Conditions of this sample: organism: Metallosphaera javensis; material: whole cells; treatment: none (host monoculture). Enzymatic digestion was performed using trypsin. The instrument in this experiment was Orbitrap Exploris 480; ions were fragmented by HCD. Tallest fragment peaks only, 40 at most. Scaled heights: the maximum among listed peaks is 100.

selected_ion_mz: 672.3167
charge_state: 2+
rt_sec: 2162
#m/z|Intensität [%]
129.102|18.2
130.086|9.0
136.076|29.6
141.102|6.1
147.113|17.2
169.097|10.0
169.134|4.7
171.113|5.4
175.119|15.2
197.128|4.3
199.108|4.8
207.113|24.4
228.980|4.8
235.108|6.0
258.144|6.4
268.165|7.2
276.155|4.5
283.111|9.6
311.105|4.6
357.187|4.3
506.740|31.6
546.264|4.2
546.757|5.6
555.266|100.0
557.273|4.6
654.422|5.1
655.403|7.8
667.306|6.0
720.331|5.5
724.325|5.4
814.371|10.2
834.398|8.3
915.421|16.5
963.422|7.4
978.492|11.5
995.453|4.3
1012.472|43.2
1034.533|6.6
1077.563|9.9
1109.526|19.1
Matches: {"AYPPTFNYNEK": 0.99}
Modifications: none
Share of listed intensity explained: 74%
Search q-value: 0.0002
Ions assigned:
129.102 → y1-H2O
130.086 → y1-NH3
136.076 → imm. Y
147.113 → y1
171.113 → PT-CO internal
199.108 → PT internal
207.113 → a2
235.108 → b2
258.144 → y2-H2O
276.155 → y2
506.740 → y8(2+)
546.264 → y9-H2O(2+)
546.757 → y9-NH3(2+)
555.266 → y9(2+)
557.273 → PPTFN internal
667.306 → y5
720.331 → PPTFNY internal
814.371 → y6
915.421 → y7
995.453 → y8-NH3
1012.472 → y8
1109.526 → y9